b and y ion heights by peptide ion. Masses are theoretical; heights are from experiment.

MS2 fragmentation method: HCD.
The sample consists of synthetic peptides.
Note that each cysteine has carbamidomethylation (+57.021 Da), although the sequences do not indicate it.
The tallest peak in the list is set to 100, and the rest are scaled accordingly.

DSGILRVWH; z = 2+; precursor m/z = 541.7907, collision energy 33
156.08 100 y_1
203.07 7 b_2
260.09 7 b_3
321.68 1 b_6²⁺
342.16 12 y_2
355.71 3 y_5²⁺
373.17 5 b_4
412.25 4 y_6²⁺
440.76 14 y_7²⁺
484.28 20 y_8²⁺
597.33 7 y_4
642.36 6 b_6
710.41 18 y_5
741.43 7 b_7
823.49 3 y_6
880.52 9 y_7
927.50 15 b_8

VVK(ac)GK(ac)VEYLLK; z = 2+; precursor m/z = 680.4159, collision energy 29
147.11 11 y_1
199.14 19 b_2
260.20 12 y_2
369.25 26 b_3
373.28 7 y_3
426.27 4 b_4
536.34 9 y_4
581.35 100 y_9²⁺
596.38 5 b_5
630.88 21 y_10²⁺
665.39 13 y_5
695.45 1 b_6
764.46 21 y_6
824.49 3 b_7
934.56 14 y_7
987.55 3 b_8
991.58 92 y_8
1100.64 2 b_9
1161.69 57 y_9
1260.76 2 y_10

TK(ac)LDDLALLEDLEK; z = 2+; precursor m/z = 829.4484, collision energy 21
147.11 5 y_1
272.16 86 b_2
385.24 29 b_3
500.27 7 b_4
504.27 9 y_4
615.30 8 b_5
633.31 25 y_5
728.38 21 b_6
746.39 25 y_6
799.42 20 b_7
859.48 30 y_7
912.50 11 b_8
930.51 30 y_8
1025.59 9 b_9
1043.60 10 y_9
1158.63 11 y_10
1273.65 37 y_11
1386.74 100 y_12

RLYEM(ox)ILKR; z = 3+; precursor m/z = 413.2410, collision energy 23
303.21 33 y_2
416.30 100 y_3
529.38 33 y_4
562.30 67 b_4
709.33 33 b_5

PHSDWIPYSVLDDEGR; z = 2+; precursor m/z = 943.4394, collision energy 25
235.12 27 b_2
322.15 2 b_3
361.18 6 y_3
437.18 13 b_4
476.21 8 y_4
623.26 15 b_5
704.32 2 y_6
736.34 79 b_6
890.42 6 y_8
894.91 19 y_15²⁺
996.46 2 b_8
1150.54 100 y_10
1263.62 13 y_11
1410.67 2 b_12
1449.70 7 y_12
1564.73 2 y_13
1651.76 10 y_14

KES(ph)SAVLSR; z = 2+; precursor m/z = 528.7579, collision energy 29
175.12 31 y_1
258.14 62 b_2
262.15 27 y_2
375.24 40 y_3
425.14 9 b_3
474.30 32 y_4
545.34 34 y_5
632.37 100 y_6
682.28 8 b_6
795.36 6 b_7
799.37 51 y_7
928.41 16 y_8

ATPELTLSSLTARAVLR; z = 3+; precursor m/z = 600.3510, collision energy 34
173.09 9 b_2
175.12 14 y_1
493.81 5 y_9²⁺
537.32 29 y_10²⁺
593.87 27 y_11²⁺
644.39 69 y_12²⁺
700.93 100 y_13²⁺
706.89 5 b_14²⁺
765.45 59 y_14²⁺
813.98 73 y_15²⁺
1073.64 1 y_10

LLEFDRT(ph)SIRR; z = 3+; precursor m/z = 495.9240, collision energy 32
175.12 100 y_1
227.18 70 b_2
266.17 15 y_4²⁺
356.22 12 b_3
434.73 27 y_6²⁺
531.34 9 y_4
565.78 22 y_8²⁺
630.30 47 y_9²⁺
686.84 44 y_10²⁺

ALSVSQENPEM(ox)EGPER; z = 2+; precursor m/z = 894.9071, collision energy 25
175.12 8 y_1
185.13 17 b_2
272.16 29 b_3
371.23 9 b_4
401.21 15 y_3
458.24 38 y_4
480.71 3 y_8²⁺
537.73 1 y_9²⁺
586.32 7 b_6
587.28 17 y_5
709.80 21 y_12²⁺
715.36 16 b_7
734.31 13 y_6
759.33 10 y_13²⁺
802.85 15 y_14²⁺
829.41 16 b_8
859.39 1 y_15²⁺
960.41 100 y_8
1074.45 55 y_9
1202.54 2 b_11
1203.49 32 y_10
1331.55 15 y_11
1388.60 1 b_13
1418.59 35 y_12
1517.65 2 y_13
1604.69 3 y_14

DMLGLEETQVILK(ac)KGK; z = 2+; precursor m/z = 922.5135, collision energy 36
147.11 10 y_1
204.13 30 y_2
247.07 100 b_2
332.23 56 y_3
360.16 26 b_3
417.18 46 b_4
502.33 55 y_4
530.26 14 b_5
615.42 50 y_5
728.50 35 y_6
827.57 20 y_7
955.63 6 y_8
1056.68 24 y_9
1185.72 15 y_10
1314.76 16 y_11

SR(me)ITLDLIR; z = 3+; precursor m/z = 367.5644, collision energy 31
175.12 38 y_1
236.65 10 b_4²⁺
258.16 22 b_2
288.20 44 y_2
371.24 14 b_3
401.29 60 y_3
472.29 70 b_4
516.31 100 y_4
585.37 10 b_5
629.40 13 y_5
700.40 21 b_6

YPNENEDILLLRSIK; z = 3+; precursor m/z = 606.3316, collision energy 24
147.11 7 y_1
261.12 13 b_2
365.25 7 y_6²⁺
421.79 7 y_7²⁺
478.34 20 y_8²⁺
504.21 4 b_4
616.41 15 y_5
657.39 20 y_11²⁺
721.91 17 y_12²⁺
729.50 15 y_6
778.94 100 y_13²⁺
827.46 80 y_14²⁺
835.94 9 b_14²⁺
842.58 9 y_7
862.32 22 b_7
975.41 15 b_8
1088.49 4 b_9